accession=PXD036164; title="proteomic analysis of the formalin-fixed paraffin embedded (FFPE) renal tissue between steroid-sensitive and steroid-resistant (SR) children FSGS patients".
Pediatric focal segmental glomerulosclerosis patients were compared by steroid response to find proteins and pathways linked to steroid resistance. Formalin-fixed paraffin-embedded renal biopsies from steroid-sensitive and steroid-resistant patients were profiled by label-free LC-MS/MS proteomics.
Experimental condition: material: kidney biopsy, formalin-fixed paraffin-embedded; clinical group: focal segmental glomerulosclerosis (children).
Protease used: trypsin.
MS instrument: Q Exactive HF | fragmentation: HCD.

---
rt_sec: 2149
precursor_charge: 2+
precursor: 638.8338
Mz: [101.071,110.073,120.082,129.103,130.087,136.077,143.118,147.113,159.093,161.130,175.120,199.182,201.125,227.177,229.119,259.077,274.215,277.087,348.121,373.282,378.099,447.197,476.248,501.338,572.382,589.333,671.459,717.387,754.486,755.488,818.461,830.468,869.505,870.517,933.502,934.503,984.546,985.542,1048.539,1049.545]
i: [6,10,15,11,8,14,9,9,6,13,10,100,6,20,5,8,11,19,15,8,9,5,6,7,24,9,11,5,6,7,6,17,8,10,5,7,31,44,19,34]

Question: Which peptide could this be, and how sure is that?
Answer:
  [+27.9949]-TM[+15.9949]AVLQIEAEK - probable

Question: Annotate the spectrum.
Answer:
* 101.071 = Q immonium
* 129.103 = y1-18
* 130.087 = y1-17
* 147.113 = y1
* 259.077 = b2-18
* 277.087 = b2
* 348.121 = b3
* 447.197 = b4
* 476.248 = y4
* 589.333 = y5
* 717.387 = y6
* 830.468 = y7

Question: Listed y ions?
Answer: y1, y4, y5, y6 and y7.

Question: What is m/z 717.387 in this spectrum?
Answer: The ion y6 gives the peak at m/z 717.387; it corresponds to the last 6 residues (QIEAEK), charge 1+.

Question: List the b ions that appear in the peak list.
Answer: b2, b3 and b4.

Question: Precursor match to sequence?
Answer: Calculation gives m/z 638.8263, hence an error of +11.7 ppm.